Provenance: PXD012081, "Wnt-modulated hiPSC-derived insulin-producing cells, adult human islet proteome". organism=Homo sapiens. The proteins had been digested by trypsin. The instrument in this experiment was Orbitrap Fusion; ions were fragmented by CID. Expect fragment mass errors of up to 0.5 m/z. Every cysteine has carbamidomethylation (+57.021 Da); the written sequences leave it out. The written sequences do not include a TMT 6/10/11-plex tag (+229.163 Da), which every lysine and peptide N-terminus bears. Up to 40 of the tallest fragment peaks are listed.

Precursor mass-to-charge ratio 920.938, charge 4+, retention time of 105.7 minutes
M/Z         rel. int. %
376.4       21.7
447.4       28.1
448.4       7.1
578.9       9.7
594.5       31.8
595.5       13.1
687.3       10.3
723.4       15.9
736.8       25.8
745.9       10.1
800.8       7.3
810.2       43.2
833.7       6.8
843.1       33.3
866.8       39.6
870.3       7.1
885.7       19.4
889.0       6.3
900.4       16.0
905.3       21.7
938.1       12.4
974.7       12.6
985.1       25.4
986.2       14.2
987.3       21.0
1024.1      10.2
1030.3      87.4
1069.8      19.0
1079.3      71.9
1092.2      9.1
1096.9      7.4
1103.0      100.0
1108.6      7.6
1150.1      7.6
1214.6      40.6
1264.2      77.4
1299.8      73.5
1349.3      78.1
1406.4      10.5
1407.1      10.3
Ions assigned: y1 = 376.4, y2 = 447.4, y3 = 594.5, y4 = 723.4, y5 = 870.3, y17²⁺ = 1096.9, b11²⁺ = 745.9, b17²⁺ = 1092.2, b19³⁺ = 810.2, b20³⁺ = 843.1, b21³⁺ = 866.8, b23²⁺ = 1406.4, b23³⁺ = 938.1, b24³⁺ = 987.3, y2 isotope = 448.4, y3 isotope = 595.5
Best hit: HSVEVTNCFSVPHNESEDEVAVDM(ox)EFAK - probable, 90%
Modifications: oxidation on M24; Bonds covered: 10 of 27; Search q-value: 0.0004; Protein match: Eukaryotic translation initiation factor 3 subunit F (EIF3F, O00303); Residues: 127-154; Taxon: Homo sapiens; Neutral mass: 3679.723 Da